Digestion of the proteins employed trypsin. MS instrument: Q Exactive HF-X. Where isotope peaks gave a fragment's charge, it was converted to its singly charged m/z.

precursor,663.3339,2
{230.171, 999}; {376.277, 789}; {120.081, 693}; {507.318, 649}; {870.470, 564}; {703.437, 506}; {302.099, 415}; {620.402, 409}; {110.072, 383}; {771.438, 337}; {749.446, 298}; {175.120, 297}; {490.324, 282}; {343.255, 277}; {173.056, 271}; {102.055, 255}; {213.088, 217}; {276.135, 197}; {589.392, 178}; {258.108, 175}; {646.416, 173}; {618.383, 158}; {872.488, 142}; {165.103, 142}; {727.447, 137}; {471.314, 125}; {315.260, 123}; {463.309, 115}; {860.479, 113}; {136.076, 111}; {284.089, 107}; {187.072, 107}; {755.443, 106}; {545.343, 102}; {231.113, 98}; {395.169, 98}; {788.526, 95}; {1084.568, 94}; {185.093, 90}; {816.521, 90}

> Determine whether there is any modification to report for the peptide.
Yes - a TMT 6/10/11-plex tag on K9.

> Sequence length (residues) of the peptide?
9 amino acid residues.

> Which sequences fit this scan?
1. DGEFQELMK[TMT6plex], almost certain, 99%

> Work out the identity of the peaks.
imm E at 102.055, imm F at 120.081, b2 at 173.056, intact tag at 230.171, b3-H2O at 284.089, b3 at 302.099, y1 at 376.277, y2 at 507.318, y3 at 620.402, y4 at 749.446, y5-NH3 at 860.479

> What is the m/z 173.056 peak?
m/z 173.056 is due to b2, that is, the first 2 residues (DG), charge 1+.

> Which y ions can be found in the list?
y1, y2, y3 and y4.

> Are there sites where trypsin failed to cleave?
None present.

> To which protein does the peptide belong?
Mediator of RNA polymerase II transcription subunit 4 (MED4, Q9NPJ6), residues 73 to 81.